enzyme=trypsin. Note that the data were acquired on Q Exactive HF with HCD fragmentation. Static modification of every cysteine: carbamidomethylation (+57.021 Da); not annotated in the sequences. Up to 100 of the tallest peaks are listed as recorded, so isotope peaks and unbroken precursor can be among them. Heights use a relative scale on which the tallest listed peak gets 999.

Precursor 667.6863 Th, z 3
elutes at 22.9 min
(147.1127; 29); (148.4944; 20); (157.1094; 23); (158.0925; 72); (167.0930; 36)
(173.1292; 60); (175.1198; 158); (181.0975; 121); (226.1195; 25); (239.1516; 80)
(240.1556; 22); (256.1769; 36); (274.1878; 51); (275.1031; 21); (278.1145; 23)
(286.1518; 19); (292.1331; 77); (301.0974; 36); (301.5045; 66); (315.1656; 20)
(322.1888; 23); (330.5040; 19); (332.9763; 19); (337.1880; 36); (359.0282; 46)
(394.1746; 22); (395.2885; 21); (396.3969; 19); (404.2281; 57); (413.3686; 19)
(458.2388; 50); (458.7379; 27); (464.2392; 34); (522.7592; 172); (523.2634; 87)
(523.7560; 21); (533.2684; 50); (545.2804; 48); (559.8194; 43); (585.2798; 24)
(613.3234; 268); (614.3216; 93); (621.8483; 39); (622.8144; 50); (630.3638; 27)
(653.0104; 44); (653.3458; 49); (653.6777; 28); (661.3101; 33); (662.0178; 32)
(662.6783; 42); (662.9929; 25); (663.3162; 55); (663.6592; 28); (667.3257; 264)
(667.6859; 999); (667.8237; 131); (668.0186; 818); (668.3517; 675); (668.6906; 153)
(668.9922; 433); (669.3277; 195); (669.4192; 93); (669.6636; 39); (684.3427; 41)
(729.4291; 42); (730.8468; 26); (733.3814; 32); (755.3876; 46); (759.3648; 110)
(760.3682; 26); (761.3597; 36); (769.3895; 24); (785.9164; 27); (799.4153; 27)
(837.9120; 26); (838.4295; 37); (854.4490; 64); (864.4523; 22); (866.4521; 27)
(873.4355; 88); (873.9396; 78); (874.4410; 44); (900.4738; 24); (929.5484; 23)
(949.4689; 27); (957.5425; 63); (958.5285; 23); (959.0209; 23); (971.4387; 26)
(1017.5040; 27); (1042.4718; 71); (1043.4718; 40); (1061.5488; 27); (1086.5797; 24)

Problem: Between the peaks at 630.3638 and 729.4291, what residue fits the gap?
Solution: Gap: 99.0653 | Match: valine (V) | Residue mass: 99.0684

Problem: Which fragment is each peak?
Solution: y1 +R = 175.1198, y4 +GTA = 404.2281, y5 +E = 533.2684, y7 +PE = 759.3648, y8^2 +R = 458.2388, y9^2 +E = 522.7592, y15^2 = 837.9120, y16^2 +A = 873.4355, b2 +VR = 256.1769, b6 = 630.3638, b7 +V = 729.4291, b9 +VE = 957.5425, b10 +E = 1086.5797, b11^2 +R = 621.8483, b14^2 +PEE = 799.4153, y1-H2O = 157.1094, y1-NH3 = 158.0925, b2-NH3 = 239.1516, b6-NH3 = 613.3234, a9 = 929.5484, prec-NH3^3 = 662.0178, prec^3 = 667.6859, int. ER = 286.1518, b2-NH3 13C = 240.1556, y8^2 13C = 458.7379, y9^2 13C = 523.2634, b6-NH3 13C = 614.3216, prec^3 13C = 668.0186, prec^3 13C2 = 668.3517, prec^3 13C3 = 668.6906, y7 13C = 760.3682, y16^2 13C = 873.9396, y16^2 13C2 = 874.4410

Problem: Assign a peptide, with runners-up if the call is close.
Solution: VRATTTVVEERPEEGTAR
Confidence in the match: 99%
Competing matches: none close